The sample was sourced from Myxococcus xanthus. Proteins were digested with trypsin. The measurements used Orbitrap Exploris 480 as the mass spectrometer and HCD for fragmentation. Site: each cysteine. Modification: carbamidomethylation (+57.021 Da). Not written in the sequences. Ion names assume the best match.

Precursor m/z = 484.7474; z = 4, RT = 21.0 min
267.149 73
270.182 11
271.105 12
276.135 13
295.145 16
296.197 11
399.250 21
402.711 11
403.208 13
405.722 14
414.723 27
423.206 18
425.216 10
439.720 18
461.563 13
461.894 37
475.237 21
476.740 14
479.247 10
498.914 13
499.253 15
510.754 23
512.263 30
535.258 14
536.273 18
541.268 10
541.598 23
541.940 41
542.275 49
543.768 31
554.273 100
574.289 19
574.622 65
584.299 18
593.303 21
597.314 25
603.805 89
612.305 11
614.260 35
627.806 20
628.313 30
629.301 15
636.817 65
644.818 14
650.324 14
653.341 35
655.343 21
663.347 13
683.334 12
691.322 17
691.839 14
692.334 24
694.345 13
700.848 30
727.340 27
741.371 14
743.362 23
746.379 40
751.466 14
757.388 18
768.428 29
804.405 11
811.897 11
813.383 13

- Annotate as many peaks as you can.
  414.723,y6^2
479.247,y7^2 +E
543.768,y8^2 +E
593.303,y9^2 +V
636.817,y10^2 +S
700.848,y11^2 +Q
757.388,y12^2 +L
295.145,b2 +FF
423.206,b3 +Q
405.722,y6-H2O^2
535.258,y8-NH3^2
584.299,y9-H2O^2
627.806,y10-H2O^2
691.839,y11-H2O^2
692.334,y11-NH3^2
267.149,a2
628.313,y10-H2O^2 M+1

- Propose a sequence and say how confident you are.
  FFQLQSVEEPRDERR, 0.99

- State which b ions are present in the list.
  b2 and b3.

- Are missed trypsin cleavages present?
  n = 2; after R11 and R14.

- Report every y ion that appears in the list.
  y6, y7, y8, y9, y10, y11 and y12.

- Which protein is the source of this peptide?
  Methyltransferase type 12 domain-containing protein (MXAN_4620, Q1D3I5), residues 279 to 293.